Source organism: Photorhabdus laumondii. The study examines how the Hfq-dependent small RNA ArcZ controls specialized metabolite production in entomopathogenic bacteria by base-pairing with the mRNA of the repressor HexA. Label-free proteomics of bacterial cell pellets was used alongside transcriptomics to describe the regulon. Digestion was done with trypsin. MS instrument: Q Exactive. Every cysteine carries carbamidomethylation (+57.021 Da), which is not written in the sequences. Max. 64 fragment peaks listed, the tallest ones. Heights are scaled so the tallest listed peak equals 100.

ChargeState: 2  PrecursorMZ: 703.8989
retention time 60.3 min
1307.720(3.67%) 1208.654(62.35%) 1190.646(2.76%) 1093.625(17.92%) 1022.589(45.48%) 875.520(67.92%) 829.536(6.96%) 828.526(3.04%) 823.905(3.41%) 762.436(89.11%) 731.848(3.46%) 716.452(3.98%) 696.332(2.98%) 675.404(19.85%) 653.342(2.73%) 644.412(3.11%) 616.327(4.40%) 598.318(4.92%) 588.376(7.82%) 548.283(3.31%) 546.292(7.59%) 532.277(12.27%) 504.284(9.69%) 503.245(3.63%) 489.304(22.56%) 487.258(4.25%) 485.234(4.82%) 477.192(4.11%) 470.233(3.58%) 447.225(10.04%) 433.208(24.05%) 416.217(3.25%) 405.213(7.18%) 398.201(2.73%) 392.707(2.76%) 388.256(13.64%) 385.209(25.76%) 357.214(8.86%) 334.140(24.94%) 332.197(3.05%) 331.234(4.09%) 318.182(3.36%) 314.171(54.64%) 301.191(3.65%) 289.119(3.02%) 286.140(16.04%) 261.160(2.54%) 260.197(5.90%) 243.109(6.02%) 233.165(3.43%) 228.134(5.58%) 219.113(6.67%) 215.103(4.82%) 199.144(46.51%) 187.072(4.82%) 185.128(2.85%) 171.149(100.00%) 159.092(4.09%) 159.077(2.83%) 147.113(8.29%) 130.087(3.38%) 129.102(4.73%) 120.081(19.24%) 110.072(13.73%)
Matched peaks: [(147.113, "y1 +K"), (260.197, "y2 +L"), (331.234, "y3 +A"), (388.256, "y4 +G"), (489.304, "y5 +T"), (588.376, "y6 +V"), (675.404, "y7 +S"), (762.436, "y8 +S"), (875.520, "y9 +I"), (1022.589, "y10 +F"), (1093.625, "y11 +A"), (1208.654, "y12 +D"), (1307.720, "y13 +V"), (199.144, "b2 +VV"), (314.171, "b3 +D"), (385.209, "b4 +A"), (532.277, "b5 +F"), (129.102, "y1-H2O"), (130.087, "y1-NH3"), (1190.646, "y12-H2O"), (171.149, "a2"), (357.214, "a4"), (504.284, "a5"), (159.077, "internal-TG"), (185.128, "internal-AL"), (187.072, "internal-DA"), (215.103, "internal-VD"), (219.113, "internal-AF"), (233.165, "internal-FI-CO"), (261.160, "internal-FI"), (286.140, "internal-VDA"), (332.197, "internal-AFI"), (334.140, "internal-DAF"), (433.208, "internal-VDAF"), (447.225, "internal-DAFI"), (120.081, "immonium F")]
ID: VVDAFISSVTGALK, firm, 99%
Mass error: +1.1 ppm
Protein's organism: Photorhabdus laumondii
Neutral mass: 1405.783 Da
Residues the ladder does not order: none